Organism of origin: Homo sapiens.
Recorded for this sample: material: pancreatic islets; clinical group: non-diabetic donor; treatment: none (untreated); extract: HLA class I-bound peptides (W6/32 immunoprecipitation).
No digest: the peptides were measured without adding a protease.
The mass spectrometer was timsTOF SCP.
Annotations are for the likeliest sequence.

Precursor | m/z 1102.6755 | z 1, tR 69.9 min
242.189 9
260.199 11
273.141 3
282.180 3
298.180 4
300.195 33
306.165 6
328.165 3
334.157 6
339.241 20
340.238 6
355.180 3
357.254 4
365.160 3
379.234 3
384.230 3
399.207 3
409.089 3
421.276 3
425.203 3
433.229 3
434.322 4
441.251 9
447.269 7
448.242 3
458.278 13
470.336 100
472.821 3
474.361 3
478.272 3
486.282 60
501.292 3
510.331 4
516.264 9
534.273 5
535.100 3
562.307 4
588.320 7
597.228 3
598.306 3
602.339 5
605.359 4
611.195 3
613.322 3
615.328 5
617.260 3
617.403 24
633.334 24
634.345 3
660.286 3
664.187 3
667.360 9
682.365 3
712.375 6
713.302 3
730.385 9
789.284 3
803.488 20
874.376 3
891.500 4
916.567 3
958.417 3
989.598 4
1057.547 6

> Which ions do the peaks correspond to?
470.336 y4
486.282 b4
300.195 b3
633.334 b5
617.403 y5
339.241 int PLK
803.488 y6
458.278 a4
260.199 y2
730.385 b6
242.189 y2-18
334.157 int WF
712.375 b6-18
306.165 int WF-28
340.238 int PLK M+1
615.328 b5-18
634.345 b5 M+1
916.567 y7

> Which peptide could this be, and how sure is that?
SVIWFPLKI
Confidence: confident, 99%

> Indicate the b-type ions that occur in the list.
b3, b4, b5 and b6.

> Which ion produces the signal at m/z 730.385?
What appears at m/z 730.385 is b6, namely the first 6 residues (SVIWFP), charge 1+.

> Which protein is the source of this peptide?
Proteinase-activated receptor 2 (F2RL1, P55085), residues 124 to 132.

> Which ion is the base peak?
The signal at m/z 470.336 is annotated y4: the last 4 residues (PLKI), charge 1+.